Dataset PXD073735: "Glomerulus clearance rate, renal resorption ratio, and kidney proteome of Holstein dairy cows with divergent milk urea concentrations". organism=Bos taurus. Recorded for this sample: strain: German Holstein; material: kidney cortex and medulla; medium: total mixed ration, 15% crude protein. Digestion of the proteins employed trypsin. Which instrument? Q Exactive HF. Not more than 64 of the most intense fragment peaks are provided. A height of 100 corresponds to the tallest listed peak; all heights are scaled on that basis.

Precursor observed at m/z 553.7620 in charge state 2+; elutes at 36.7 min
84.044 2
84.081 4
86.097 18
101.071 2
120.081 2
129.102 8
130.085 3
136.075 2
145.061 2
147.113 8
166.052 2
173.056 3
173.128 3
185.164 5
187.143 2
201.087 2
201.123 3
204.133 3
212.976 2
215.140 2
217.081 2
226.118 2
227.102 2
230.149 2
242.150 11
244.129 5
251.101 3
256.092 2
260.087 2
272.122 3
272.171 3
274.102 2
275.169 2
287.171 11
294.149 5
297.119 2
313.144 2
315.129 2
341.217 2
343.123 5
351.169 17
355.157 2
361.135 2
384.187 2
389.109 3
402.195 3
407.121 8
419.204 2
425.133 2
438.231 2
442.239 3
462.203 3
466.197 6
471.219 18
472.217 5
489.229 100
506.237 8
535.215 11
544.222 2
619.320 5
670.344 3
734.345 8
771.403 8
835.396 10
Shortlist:
* N[Deamidated]GVTDLSM[Oxidation]PR | probable
Molecular formula: C44H75N13O18S
Mass error: +1.9 ppm
Bond coverage: 7 of 9
From protein: ADP-ribose glycohydrolase OARD1 (OARD1, Q1LZ74)
Residues: 110-119
Taxon: Bos taurus
Assigned peaks:
84.044 2 unassigned
84.081 4 unassigned
86.097 18 immonium L/I
101.071 2 unassigned
120.081 2 unassigned
129.102 8 unassigned
130.085 3 unassigned
136.075 2 unassigned
145.061 2 a2
147.113 8 unassigned
166.052 2 unassigned
173.056 3 b2
173.128 3 unassigned
185.164 5 unassigned
187.143 2 unassigned
201.087 2 unassigned
201.123 3 unassigned
204.133 3 unassigned
212.976 2 unassigned
215.140 2 unassigned
217.081 2 unassigned
226.118 2 unassigned
227.102 2 unassigned
230.149 2 unassigned
242.150 11 unassigned
244.129 5 a3
251.101 3 unassigned
256.092 2 unassigned
260.087 2 unassigned
272.122 3 b3
272.171 3 y2
274.102 2 unassigned
275.169 2 unassigned
287.171 11 unassigned
294.149 5 unassigned
297.119 2 unassigned
313.144 2 unassigned
315.129 2 unassigned
341.217 2 unassigned
343.123 5 unassigned
351.169 17 unassigned
355.157 2 b4-18
361.135 2 unassigned
384.187 2 unassigned
389.109 3 unassigned
402.195 3 unassigned
407.121 8 unassigned
419.204 2 y3
425.133 2 unassigned
438.231 2 unassigned
442.239 3 y4-64
462.203 3 unassigned
466.197 6 unassigned
471.219 18 unassigned
472.217 5 unassigned
489.229 100 unassigned
506.237 8 y4
535.215 11 unassigned
544.222 2 unassigned
619.320 5 y5
670.344 3 unassigned
734.345 8 y6
771.403 8 unassigned
835.396 10 y7